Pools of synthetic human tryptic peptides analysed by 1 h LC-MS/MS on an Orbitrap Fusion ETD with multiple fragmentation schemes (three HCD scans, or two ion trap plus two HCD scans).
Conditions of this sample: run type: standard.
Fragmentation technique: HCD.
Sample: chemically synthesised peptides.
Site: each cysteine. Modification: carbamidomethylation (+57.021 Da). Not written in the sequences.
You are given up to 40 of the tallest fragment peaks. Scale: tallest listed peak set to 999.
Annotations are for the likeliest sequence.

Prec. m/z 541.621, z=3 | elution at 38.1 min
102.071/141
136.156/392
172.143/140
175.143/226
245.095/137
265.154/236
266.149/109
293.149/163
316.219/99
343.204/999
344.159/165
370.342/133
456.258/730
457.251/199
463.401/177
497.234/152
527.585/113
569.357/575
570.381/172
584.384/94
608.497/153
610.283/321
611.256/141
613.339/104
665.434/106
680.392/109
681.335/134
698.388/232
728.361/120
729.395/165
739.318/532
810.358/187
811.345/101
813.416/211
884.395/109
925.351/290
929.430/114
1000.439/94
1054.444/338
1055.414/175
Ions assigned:
- 343.204: y3
Proposed sequence: RPEGGLEADELLPAR - 60%
Neutral mass: 1621.841 Da